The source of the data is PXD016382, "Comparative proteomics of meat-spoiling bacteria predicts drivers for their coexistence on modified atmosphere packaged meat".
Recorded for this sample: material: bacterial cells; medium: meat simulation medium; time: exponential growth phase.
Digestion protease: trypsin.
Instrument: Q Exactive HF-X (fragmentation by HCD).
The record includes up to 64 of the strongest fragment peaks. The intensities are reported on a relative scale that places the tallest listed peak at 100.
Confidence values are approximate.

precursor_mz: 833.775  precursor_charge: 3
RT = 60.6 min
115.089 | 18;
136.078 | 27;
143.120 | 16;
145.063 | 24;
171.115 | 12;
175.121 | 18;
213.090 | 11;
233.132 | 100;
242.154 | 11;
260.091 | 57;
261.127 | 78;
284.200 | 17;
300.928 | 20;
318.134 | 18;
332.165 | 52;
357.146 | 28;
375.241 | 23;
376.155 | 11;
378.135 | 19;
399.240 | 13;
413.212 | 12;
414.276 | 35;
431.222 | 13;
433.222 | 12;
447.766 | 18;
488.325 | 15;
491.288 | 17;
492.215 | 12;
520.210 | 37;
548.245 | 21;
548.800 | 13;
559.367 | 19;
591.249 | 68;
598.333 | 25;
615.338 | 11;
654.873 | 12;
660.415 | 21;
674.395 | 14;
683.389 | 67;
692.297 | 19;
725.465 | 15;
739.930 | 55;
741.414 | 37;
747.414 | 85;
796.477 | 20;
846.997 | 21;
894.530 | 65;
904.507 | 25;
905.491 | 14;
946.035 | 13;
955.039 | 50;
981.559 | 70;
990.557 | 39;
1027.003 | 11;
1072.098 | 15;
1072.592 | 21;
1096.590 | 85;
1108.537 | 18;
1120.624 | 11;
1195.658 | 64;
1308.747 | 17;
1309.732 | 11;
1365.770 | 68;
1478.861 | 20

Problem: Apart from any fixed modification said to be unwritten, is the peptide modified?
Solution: Modifications to report: none.

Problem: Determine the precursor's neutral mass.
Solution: The calculation (m/z − 1.00728) × 3 returns 2498.303 Da.

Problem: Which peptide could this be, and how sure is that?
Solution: SGDPYATDTLLGLVDSPHTALSLR - 99%

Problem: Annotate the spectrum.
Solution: 136.08 [Y immonium]; 143.12 [LG-CO internal]; 145.06 [b(2)+]; 171.12 [LG internal]; 175.12 [y(1)+]; 213.09 [DP internal]; 233.13 [PY-CO internal]; 260.09 [b(3)+]; 261.13 [PY internal]; 284.20 [LLG internal]; 318.13 [TDT internal]; 332.17 [PYA internal]; 357.15 [b(4)+]; 375.24 [y(3)+]; 376.16 [DPY internal]; 399.24 [y(7)++]; 431.22 [TDTL internal]; 447.77 [y(8)++]; 488.33 [y(4)+]; 491.29 [y(9)++]; 492.22 [a(5)+]; 520.21 [b(5)+]; 548.25 [PYATD internal]; 548.80 [y(10)++]; 559.37 [y(5)+]; 591.25 [b(6)+]; 598.33 [y(11)++]; 654.87 [y(12)++]; 660.42 [y(6)+]; 683.39 [y(13)++]; 692.30 [b(7)+]; 739.93 [y(14)++]; 747.41 [y(21)+++]; 796.48 [y(15)++]; 847.00 [y(16)++]; 894.53 [y(8)+]; 904.51 [y(17)++]; 946.04 [y(18)-H2O++]; 955.04 [y(18)++]; 981.56 [y(9)+]; 990.56 [y(19)++]; 1072.10 [y(20)++]; 1072.59 [y(20)++ iso1]; 1096.59 [y(10)+]; 1120.62 [y(21)++]; 1195.66 [y(11)+]; 1308.75 [y(12)+]; 1365.77 [y(13)+]; 1478.86 [y(14)+]